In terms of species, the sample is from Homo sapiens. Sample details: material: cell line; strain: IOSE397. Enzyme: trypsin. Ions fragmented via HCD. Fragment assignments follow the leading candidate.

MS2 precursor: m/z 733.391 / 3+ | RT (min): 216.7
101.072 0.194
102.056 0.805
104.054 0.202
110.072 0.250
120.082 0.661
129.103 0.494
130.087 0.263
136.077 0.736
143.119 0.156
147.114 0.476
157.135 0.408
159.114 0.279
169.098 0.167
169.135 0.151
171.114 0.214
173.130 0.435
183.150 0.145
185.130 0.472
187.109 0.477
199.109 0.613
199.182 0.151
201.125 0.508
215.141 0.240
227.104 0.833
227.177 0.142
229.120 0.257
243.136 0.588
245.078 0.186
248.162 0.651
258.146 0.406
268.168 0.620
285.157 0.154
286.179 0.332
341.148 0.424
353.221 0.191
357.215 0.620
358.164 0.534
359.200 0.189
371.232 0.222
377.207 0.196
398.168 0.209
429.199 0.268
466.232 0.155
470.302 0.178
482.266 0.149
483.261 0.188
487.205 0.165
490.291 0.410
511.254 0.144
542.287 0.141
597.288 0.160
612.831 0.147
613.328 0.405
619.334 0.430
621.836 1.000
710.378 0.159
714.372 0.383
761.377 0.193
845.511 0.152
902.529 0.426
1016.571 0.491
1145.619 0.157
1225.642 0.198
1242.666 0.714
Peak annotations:
y1	147.114
y2	248.162
y3	377.207
y4	490.291
y5	619.334
y7	845.511
y8	902.529
y9	1016.571
y10	1145.619
y11	1242.666
y11 2+	621.836
b2	187.109
b3	286.179
b4	357.215
b5	470.302
b7	714.372
y1-H2O	129.103
y1-NH3	130.087
y11-NH3	1225.642
y11-H2O 2+	612.831
y11-NH3 2+	613.328
b2-H2O	169.098
b3-H2O	268.168
a2	159.114
internal VA-CO	143.119
internal AI-CO	157.135
internal VA	171.114
internal AI	185.130
internal EP-CO	199.109
internal IL-CO	199.182
internal DL-CO	201.125
internal IE-CO	215.141
internal EP	227.104
internal IL	227.177
internal DL	229.120
internal IE	243.136
internal ED	245.078
internal SVA	258.146
internal NGI	285.157
internal PEN	341.148
internal IED	358.164
internal SVAI	371.232
internal PENG	398.168
internal AIED	429.199
internal EDLE	487.205
internal PENGI	511.254
imm. E	102.056
Top candidate: VSVAIEDLEPENGILELETK - 0.99
Mods: none | Intensity explained: 81% | Bonds covered: 15 of 19 | Organism: Homo sapiens